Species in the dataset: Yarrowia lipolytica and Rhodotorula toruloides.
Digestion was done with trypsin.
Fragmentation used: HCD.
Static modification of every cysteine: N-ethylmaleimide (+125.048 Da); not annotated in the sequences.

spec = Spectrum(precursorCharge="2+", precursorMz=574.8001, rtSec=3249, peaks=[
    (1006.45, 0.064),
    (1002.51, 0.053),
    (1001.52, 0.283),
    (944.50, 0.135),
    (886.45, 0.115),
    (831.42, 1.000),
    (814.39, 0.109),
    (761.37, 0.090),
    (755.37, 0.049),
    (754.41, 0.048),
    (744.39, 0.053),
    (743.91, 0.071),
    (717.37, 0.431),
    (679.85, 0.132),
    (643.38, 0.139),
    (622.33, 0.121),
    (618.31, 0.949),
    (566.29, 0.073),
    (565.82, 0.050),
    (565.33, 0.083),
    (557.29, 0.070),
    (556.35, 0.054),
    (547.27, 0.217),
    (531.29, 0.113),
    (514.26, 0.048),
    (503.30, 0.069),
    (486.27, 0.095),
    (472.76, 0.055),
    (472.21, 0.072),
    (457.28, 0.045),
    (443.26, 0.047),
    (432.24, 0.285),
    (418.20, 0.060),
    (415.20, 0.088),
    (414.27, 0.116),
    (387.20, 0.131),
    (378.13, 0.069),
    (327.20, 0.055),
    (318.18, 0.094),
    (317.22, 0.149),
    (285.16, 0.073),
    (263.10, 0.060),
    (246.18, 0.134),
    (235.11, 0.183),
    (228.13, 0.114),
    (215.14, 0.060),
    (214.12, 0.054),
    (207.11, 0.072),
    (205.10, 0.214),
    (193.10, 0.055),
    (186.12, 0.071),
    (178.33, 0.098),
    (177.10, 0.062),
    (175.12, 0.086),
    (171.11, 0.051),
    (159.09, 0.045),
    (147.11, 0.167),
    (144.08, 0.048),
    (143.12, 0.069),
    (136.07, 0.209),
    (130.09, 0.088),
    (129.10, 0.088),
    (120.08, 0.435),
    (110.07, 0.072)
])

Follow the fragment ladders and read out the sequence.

The precursor at m/z 574.8001, charge 2+, has a neutral mass of 1147.586 Da.

y series, read from the C-terminus, beginning at water plus a proton (19.018):
y1 147.11: +128.09 = K
y2 246.18: +99.07 = V
y3 317.22: +71.04 = A
y4 432.24: +115.02 = perhaps D
y5 547.27: +115.03 = D
y6 618.31: +71.04 = A
y7 717.37: +99.06 = V
y8 831.42: +114.05 = N
y9 944.50: +113.08 = L/I
y10 1001.52: +57.02 = G
Beyond the last y ion, up to the whole peptide (MH+): 147.07 = F

b ladder as read from the N-terminus, with a proton (1.007) as the base:
b2 205.10: +204.09 = maybe F + G; order not shown
b3 318.18: +113.08 = L/I
b5 531.29: +213.11 = maybe G + R, or N + V; order not shown

Reading, N- to C-terminus: FGLNVAD[115.02]AVK (unresolved stretches are given as masses). Each L may be isoleucine.

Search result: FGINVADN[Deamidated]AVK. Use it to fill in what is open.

The gap of 115.02 is N[Deamidated], calculated 115.027.
Total: 1147.587 Da calculated, 1147.586 Da from the precursor.

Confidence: secure
Labelled peaks: 147.11 y1 | 246.18 y2 | 317.22 y3 | 432.24 y4 | 547.27 y5 | 618.31 y6 | 717.37 y7 | 831.42 y8 | 944.50 y9 | 472.76 y9^2+ | 1001.52 y10 | 205.10 b2 | 318.18 b3 | 531.29 b5 | 129.10 y1-H2O | 130.09 y1-NH3 | 814.39 y8-NH3 | 415.20 b4-NH3 | 514.26 b5-NH3 | 177.10 a2 | 503.30 a5 | 566.29 precursor-NH3^2+ | 143.12 int. GI-CO | 171.11 int. GI | 186.12 int. NV-CO | 214.12 int. NV | 228.13 int. IN | 285.16 int. GIN | 327.20 int. INV | 120.08 Imm-F